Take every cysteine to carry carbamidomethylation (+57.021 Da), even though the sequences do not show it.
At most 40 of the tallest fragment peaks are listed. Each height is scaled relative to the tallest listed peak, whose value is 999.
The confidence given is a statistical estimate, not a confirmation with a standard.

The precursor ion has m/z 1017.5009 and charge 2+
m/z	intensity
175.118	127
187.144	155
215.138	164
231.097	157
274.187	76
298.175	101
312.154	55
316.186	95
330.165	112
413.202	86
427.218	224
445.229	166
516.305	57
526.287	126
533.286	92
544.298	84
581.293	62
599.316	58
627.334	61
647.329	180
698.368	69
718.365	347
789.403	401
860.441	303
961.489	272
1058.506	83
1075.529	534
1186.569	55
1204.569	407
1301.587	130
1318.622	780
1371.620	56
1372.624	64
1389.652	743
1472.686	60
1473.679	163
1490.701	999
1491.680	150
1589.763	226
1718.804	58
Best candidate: TLTEVTANENTAAANCVVR, 0.99
Modifications: only the fixed ones
Formula: C82H140N26O32S
Calculated mass: 2032.9848 Da
Bonds covered: 16 of 18
Order taken from the database: T1-L2, C16-V17
Explained peaks:
y14 1490.701
y12 1318.622
y13 1389.652
y10 1075.529
y11 1204.569
y7 789.403
y6 718.365
y8 860.441
y9 961.489
y15 1589.763
b4-H2O 427.218
y5 647.329
b4 445.229
b2 215.138
y14-NH3 1473.679
TE internal 231.097
a2 187.144
y12-NH3 1301.587
y1 175.118
b5-H2O 526.287
TEV internal 330.165
b3-H2O 298.175
b3 316.186
y4 533.286
b5 544.298
y10-NH3 1058.506
y2 274.187
b7-H2O 698.368
y13-NH3 1372.624
b6-H2O 627.334
y14-H2O 1472.686
y16 1718.804
a5 516.305
TEV-H2O internal 312.154
y11-H2O 1186.569

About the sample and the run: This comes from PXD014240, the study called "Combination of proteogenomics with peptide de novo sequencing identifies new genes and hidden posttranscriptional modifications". Derived from Sordaria macrospora. Digested with trypsin.